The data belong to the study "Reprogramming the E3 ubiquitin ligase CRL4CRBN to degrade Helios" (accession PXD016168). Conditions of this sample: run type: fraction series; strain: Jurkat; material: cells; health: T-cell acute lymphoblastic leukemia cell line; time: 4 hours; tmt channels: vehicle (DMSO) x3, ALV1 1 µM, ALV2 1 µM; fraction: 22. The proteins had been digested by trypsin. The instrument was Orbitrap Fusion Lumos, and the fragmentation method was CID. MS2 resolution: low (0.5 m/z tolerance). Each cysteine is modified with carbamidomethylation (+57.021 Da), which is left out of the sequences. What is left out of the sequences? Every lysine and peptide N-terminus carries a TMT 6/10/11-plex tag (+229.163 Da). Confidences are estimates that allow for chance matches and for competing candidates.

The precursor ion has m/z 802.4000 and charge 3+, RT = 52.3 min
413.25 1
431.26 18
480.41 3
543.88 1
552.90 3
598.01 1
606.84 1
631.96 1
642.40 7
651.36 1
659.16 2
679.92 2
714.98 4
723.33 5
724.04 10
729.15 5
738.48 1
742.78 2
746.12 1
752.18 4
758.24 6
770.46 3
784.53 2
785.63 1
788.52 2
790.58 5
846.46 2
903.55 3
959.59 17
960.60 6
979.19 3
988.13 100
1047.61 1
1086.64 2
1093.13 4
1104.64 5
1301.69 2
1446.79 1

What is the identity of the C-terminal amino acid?
Aspartate, i.e. D.

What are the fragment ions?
[(431.26, "y4+"), (552.90, "y9++"), (642.40, "b11-H2O++"), (679.92, "b12++"), (723.33, "b13++"), (724.04, "y13++"), (752.18, "b14++"), (770.46, "y5-H2O+"), (788.52, "y5+"), (846.46, "b6+"), (903.55, "y6+"), (959.59, "b7+"), (979.19, "b16-H2O++"), (988.13, "b16++"), (1047.61, "y8+"), (1093.13, "b18++"), (1104.64, "y9+"), (1301.69, "b11+"), (1446.79, "y13+")]

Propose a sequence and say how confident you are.
ENGSDNLPSSAGSGDKPLSD - very strong, 99%

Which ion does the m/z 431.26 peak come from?
The peak at m/z 431.26 is y4+: the last 4 residues (PLSD), charge 1+.

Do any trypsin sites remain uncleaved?
Zero.